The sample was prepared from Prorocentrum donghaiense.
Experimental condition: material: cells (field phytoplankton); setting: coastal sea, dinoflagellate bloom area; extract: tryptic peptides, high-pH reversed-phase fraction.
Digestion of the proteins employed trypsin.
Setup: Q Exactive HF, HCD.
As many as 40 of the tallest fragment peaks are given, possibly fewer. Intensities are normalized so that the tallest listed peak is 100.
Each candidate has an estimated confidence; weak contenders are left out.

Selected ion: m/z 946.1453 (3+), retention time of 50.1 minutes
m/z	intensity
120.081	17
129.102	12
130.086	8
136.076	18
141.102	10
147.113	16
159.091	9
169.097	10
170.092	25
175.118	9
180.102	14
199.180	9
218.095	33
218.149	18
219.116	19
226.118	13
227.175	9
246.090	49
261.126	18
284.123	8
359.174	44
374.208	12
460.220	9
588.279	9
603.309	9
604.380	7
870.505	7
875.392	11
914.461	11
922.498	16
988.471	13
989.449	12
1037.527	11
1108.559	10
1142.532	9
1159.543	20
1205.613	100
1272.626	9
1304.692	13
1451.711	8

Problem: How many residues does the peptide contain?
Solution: The peptide is 28 residues long.

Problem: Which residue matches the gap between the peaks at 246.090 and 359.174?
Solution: That is a gap of 113.084, so it matches leucine or isoleucine (L/I) (residue mass 113.084).

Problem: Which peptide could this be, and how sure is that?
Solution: NMITGASQADVALIM[+15.9949]VPADGNFTTAIAK, very high, 99%

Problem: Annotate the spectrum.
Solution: y1 at 147.113, y2 at 218.149, y9 at 922.498, y10 at 1037.527, y11 at 1108.559, y12 at 1205.613, y12++ at 603.309, y13 at 1304.692, y14 at 1451.711, b2 at 246.090, b3 at 359.174, b4 at 460.220, b6 at 588.279, b10 at 989.449, b12 at 1159.543, b13 at 1272.626, y1-H2O at 129.102, y1-NH3 at 130.086, a2 at 218.095, internal PA-CO at 141.102, internal PA at 169.097, internal LI-CO at 199.180, internal LI at 227.175, internal IM[+15.9949] at 261.126, internal PAD at 284.123, internal LIM[+15.9949] at 374.208, Imm-F at 120.081

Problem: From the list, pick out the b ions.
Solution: b2, b3, b4, b6, b10, b12 and b13.

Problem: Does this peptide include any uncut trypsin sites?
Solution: Zero missed sites.

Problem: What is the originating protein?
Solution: Tr-type G domain-containing protein (PCOR1329_LOCUS42664, A0ABN9TWG1, Prorocentrum cordatum), residues 588 to 615 (shared; other genes: 12).

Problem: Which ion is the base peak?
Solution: m/z 1205.613 = y12; the last 12 residues (PADGNFTTAIAK), charge 1+.